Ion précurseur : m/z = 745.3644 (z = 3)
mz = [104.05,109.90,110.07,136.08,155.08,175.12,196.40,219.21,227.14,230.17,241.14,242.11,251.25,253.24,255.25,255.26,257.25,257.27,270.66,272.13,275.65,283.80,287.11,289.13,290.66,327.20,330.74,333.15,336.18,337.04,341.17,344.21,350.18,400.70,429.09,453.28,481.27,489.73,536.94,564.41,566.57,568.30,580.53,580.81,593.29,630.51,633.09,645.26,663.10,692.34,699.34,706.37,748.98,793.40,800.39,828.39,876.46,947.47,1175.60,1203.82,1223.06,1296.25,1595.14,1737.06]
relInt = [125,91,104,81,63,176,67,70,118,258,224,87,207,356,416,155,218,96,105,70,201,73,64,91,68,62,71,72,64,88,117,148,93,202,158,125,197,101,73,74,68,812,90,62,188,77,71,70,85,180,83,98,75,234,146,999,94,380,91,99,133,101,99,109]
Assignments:
175.12	y1 +R
593.29	y5
706.37	y6 +I
793.40	y7 +S
947.47	y9 +GP
344.21	b1 +[TMT6plex]-N
481.27	b2 +H
241.14	b2^2+
568.30	b3 +S
699.34	b4 +M
350.18	b4^2+
828.39	b5 +E
289.13	y2-17
275.65	b3-18^2+
341.17	b4-18^2+
453.28	a2
800.39	a5
155.08	int(GP)
242.11	int(GPS)
104.05	M immonium
110.07	H immonium
230.17	cleaved tag
Matches:
1. [TMT6plex]-NHSMEMTGGLGPSIGMVMR | very high, 99%
Mods: a TMT 6/10/11-plex tag on the N-terminus
Calculated mass: 2233.0679 Da
Backbone bonds with an ion: 10 of 18
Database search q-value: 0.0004
Protein: Alanine--glyoxylate aminotransferase (A0A3Q2FHK7)

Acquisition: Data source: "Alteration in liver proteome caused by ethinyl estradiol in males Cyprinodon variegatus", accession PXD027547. The sample is from Cyprinodon variegatus. Recorded for this sample: run type: fraction series; material: liver; sex: male; TMT mix: 5 ethinyl estradiol 100 ng/L pools and 5 solvent control (DMSO) pools; time: 7 days exposure. The sample was digested using trypsin. Instrument = LTQ Orbitrap Elite.